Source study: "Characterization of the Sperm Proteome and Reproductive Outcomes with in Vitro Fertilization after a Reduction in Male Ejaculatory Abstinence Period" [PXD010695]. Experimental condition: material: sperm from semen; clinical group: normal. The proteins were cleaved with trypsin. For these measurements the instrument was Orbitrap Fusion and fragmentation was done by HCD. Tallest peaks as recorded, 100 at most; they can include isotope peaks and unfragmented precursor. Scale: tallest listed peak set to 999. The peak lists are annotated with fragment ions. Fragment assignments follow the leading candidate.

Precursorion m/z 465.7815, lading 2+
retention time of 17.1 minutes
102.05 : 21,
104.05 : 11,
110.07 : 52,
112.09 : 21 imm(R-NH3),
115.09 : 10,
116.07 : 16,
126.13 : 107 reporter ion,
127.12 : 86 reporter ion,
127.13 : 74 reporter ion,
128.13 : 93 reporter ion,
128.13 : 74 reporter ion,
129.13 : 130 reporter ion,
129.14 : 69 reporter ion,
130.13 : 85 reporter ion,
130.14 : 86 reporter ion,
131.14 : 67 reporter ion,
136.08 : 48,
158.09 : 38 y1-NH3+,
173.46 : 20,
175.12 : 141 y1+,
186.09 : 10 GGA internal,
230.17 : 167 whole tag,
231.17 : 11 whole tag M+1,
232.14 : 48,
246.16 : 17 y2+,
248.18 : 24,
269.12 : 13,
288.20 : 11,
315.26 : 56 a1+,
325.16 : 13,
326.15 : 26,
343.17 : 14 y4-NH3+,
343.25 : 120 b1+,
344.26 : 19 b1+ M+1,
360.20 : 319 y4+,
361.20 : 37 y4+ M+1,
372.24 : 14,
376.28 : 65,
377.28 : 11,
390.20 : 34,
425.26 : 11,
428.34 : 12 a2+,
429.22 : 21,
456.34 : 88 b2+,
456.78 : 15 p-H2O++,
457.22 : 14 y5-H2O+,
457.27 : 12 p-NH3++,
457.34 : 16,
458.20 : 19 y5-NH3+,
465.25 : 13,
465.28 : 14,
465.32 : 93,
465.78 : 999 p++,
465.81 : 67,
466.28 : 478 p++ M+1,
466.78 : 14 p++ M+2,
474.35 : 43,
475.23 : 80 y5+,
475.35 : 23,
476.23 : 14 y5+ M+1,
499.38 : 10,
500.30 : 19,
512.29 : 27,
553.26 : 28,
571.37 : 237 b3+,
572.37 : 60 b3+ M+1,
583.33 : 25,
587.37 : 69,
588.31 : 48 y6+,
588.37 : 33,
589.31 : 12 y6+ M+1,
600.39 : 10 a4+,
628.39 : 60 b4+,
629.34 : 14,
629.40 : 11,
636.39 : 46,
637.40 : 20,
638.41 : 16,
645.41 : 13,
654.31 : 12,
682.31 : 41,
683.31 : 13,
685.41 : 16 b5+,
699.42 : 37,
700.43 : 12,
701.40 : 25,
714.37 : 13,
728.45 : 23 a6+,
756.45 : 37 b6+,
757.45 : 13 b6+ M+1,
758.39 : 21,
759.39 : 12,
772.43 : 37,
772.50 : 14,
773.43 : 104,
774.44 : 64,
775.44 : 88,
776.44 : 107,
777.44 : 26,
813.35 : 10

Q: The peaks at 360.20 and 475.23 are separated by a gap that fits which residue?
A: The residue matching the gap of 115.03 is aspartate (D), residue mass 115.03.

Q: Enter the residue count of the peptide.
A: 7 residues long.

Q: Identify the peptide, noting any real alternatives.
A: (tmt)-LLDGGAR 0.99
Likely interfering peptide: (tmt)-C(cam)YEMASHLR/3 at m/z 465.89, with y2+ 288.20 | y3+ 425.26 | y4+ 512.29 | b2+ 553.26 | y5+ 583.33 | b3+ 682.31 | y6+ 714.37 | b4+ 813.35